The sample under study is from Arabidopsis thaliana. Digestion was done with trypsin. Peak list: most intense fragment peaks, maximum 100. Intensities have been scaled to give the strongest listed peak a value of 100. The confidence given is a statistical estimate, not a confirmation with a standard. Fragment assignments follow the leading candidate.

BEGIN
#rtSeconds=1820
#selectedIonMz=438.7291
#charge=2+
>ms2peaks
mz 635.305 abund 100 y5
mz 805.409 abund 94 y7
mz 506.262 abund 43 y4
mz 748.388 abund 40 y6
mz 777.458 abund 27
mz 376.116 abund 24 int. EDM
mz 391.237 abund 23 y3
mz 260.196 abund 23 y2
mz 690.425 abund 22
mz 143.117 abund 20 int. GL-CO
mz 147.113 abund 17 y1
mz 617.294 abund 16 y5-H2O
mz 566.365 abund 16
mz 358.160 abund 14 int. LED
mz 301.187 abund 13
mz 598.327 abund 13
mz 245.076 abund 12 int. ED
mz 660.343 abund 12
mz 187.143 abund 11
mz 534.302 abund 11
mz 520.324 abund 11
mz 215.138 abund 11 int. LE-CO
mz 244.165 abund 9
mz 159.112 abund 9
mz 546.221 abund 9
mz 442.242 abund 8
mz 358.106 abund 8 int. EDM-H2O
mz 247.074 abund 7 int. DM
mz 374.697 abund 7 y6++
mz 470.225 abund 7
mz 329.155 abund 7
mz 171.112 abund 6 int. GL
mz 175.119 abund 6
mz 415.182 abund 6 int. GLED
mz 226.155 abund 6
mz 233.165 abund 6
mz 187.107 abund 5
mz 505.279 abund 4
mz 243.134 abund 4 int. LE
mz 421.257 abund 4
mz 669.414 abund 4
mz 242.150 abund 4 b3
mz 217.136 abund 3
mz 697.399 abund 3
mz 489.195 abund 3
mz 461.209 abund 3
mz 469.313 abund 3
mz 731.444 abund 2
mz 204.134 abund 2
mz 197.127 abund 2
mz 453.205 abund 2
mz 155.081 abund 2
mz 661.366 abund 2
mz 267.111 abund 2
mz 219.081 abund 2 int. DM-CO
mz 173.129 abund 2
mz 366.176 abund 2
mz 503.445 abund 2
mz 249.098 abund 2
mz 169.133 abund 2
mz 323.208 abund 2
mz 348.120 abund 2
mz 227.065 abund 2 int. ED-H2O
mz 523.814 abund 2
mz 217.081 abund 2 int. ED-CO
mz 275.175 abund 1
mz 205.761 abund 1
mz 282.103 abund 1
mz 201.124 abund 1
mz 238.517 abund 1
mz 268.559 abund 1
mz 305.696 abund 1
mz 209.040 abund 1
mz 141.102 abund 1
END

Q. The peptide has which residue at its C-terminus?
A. The residue is lysine (K).

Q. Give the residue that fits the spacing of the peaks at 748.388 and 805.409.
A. Difference 57.021, in line with glycine (G) (residue mass 57.021).

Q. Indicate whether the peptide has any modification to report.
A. No modifications to list.

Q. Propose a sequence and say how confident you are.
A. AGLEDMLK - 99%

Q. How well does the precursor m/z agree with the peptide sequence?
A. The calculated m/z is 438.7284, so the error is +1.6 ppm.